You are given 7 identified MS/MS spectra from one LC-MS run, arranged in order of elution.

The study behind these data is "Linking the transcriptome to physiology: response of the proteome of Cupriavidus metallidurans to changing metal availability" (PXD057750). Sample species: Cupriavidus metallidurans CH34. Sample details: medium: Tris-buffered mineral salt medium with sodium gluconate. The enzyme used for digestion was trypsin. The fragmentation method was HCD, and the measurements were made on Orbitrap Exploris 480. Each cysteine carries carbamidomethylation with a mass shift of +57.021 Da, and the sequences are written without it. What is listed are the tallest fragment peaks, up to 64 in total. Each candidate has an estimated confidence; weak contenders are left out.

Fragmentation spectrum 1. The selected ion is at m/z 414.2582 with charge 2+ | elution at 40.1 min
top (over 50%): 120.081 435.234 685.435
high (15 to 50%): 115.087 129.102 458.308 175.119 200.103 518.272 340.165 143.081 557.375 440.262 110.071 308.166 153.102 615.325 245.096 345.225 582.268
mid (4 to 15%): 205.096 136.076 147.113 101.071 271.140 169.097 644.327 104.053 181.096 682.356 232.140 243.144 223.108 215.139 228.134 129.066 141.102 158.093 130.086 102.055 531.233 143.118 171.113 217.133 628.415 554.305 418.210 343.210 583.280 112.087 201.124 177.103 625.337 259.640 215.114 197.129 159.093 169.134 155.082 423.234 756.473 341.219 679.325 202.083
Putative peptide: AAGAVLIGR
Certainty: very strong
Modifications: none
Observed mass: 826.502 Da
Peak assignments: 112.087 = imm. R-NH3, 115.087 = a2+, 143.081 = b2+, 158.093 = y1-NH3+, 175.119 = y1+, 200.103 = b3+, 215.114 = y2-NH3+, 228.134 = GAV internal, 232.140 = y2+, 243.144 = a4+, 271.140 = b4+, 341.219 = GAVL internal, 345.225 = y3+, 458.308 = y4+, 557.375 = y5+, 628.415 = y6+, 685.435 = y7+, 756.473 = y8+

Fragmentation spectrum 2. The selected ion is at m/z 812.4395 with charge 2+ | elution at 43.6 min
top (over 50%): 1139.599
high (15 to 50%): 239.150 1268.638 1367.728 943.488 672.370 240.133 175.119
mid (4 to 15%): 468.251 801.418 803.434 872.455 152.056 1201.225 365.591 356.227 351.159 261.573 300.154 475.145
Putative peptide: QKVEPVAAEPSIAER
Certainty: very strong
Modifications: none
Observed mass: 1622.864 Da
Peak assignments: 175.119 = y1+, 239.150 = b2-H2O+, 240.133 = b2-NH3+, 356.227 = b3+, 468.251 = b4-NH3+, 672.370 = y6+, 801.418 = y7+, 803.434 = parent-H2O++, 872.455 = y8+, 943.488 = y9+, 1139.599 = y11+, 1268.638 = y12+, 1367.728 = y13+

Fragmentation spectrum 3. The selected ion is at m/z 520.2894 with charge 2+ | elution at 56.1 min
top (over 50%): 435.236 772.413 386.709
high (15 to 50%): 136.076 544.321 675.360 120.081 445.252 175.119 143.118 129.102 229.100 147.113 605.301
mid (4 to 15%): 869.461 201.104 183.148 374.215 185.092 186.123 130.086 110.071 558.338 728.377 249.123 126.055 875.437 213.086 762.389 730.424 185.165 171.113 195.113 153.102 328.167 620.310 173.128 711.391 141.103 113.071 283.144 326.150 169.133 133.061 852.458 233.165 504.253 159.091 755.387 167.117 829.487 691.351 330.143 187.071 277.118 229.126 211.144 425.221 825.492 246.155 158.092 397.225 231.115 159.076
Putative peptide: GIPPMVAGAAR
Certainty: very strong
Modifications: none
Observed mass: 1038.564 Da
Peak assignments: 143.118 = a2+, 153.102 = b2-H2O+, 158.092 = y1-NH3+, 167.117 = PP-CO internal, 171.113 = b2+, 175.119 = y1+, 183.148 = IP-CO internal, 195.113 = PP internal, 201.104 = PM-CO internal, 211.144 = IP internal, 229.100 = PM internal, 231.115 = MV internal, 246.155 = y2+, 326.150 = PPM internal, 328.167 = PMV internal, 374.215 = y4+, 386.709 = y8++, 425.221 = PPMV internal, 435.236 = y9++, 445.252 = y5+, 544.321 = y6+, 675.360 = y7+, 755.387 = y8-NH3+, 772.413 = y8+, 869.461 = y9+

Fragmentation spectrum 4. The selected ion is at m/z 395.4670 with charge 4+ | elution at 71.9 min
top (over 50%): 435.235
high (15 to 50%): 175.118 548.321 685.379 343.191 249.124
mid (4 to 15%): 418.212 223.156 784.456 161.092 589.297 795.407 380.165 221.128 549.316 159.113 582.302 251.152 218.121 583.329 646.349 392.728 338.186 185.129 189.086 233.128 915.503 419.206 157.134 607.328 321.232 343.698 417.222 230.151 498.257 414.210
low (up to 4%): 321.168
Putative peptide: VSTKTFMVHIPYR
Certainty: very strong
Modifications: none
Observed mass: 1577.839 Da
Peak assignments: 159.113 = a2+, 161.092 = ST-CO internal, 175.118 = y1+, 189.086 = ST internal, 218.121 = y3++, 221.128 = TF-CO internal, 223.156 = HI-CO internal, 230.151 = TK internal, 249.124 = TF internal, 251.152 = HI internal, 338.186 = y2+, 343.191 = y5++, 380.165 = TFM internal, 392.728 = y6++, 417.222 = y3-H2O+, 418.212 = y3-NH3+, 435.235 = y3+, 548.321 = y4+, 582.302 = y9++, 646.349 = y10++, 685.379 = y5+, 784.456 = y6+, 795.407 = b7+, 915.503 = y7+

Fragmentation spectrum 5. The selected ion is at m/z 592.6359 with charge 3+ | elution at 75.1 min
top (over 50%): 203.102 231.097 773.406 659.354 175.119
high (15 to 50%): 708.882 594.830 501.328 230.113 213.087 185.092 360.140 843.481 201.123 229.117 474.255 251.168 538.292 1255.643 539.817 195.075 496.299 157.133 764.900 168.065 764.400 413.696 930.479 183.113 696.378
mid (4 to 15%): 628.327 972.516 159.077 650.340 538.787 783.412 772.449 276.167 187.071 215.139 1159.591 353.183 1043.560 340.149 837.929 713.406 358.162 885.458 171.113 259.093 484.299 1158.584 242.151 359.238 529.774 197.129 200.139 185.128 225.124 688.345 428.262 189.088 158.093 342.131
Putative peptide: TEEVELQFSPDGIRR
Certainty: very strong
Modifications: none
Observed mass: 1774.886 Da
Peak assignments: 158.093 = y1-NH3+, 171.113 = GI internal, 175.119 = y1+, 185.092 = SP internal, 201.123 = EV-CO internal, 203.102 = a2+, 213.087 = b2-H2O+, 229.117 = EV internal, 231.097 = b2+, 242.151 = LQ internal, 251.168 = y4++, 259.093 = EE internal, 340.149 = EEV-H2O internal, 342.131 = b3-H2O+, 358.162 = EEV internal, 360.140 = b3+, 474.255 = y8++, 484.299 = y4-NH3+, 501.328 = y4+, 529.774 = y9-NH3++, 538.292 = y9++, 594.830 = y10++, 650.340 = y11-H2O++, 659.354 = y11++, 696.378 = y6-NH3+, 708.882 = y12++, 713.406 = y6+, 764.400 = y13-H2O++, 764.900 = y13-NH3++, 773.406 = y13++, 783.412 = y7-NH3+, 837.929 = y14++, 930.479 = y8-NH3+
Probably co-isolated: TQTSTPDAEALYHALR, 3+, precursor 591.96. Ions: 230.113 = b2+, 359.238 = y3+, 496.299 = y4+, 772.449 = y6+, 843.481 = y7+, 1043.560 = y9+, 1158.584 = y10+, 1255.643 = y11+

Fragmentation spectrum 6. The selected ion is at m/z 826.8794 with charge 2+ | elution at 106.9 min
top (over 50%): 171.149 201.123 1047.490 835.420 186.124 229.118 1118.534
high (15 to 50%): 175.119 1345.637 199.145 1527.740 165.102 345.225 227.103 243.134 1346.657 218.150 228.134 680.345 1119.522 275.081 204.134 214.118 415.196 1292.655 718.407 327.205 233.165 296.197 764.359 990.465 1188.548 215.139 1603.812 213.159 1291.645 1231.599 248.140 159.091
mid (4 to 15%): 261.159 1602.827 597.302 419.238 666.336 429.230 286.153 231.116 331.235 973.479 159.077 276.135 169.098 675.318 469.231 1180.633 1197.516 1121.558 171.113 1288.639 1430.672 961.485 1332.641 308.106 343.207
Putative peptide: FCGGLAGYFGYDAVR
Certainty: very strong
Modifications: only the fixed ones
Observed mass: 1651.744 Da
Peak assignments: 175.119 = y1+, 228.134 = GGL internal, 275.081 = CGG internal, 308.106 = b2+, 345.225 = y3+, 680.345 = y6+, 990.465 = y8+, 1047.490 = y9+, 1118.534 = y10+, 1231.599 = y11+, 1288.639 = y12+, 1345.637 = y13+
Probably co-isolated: VVQFLASHPM(ox)VESVAYPELESHPDYELAK, 4+, precursor 826.16. Ions: 199.145 = b2+, 218.150 = y2+, 327.205 = b3+, 331.235 = y3+, 835.420 = y7+, 1188.548 = y10+, 1430.672 = y12+, 1527.740 = y13+

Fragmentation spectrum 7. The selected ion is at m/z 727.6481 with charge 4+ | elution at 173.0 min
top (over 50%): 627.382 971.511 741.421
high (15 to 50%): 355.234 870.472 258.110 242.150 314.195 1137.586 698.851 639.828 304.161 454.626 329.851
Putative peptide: LLQLSTLELQQEVEQALTENPLLER
Certainty: strong
Modifications: none
Observed mass: 2906.563 Da
Peak assignments: 242.150 = LQ internal, 258.110 = QE internal, 304.161 = y2+, 314.195 = y5++, 355.234 = b3+, 627.382 = y5+, 741.421 = y6+, 870.472 = y7+, 971.511 = y8+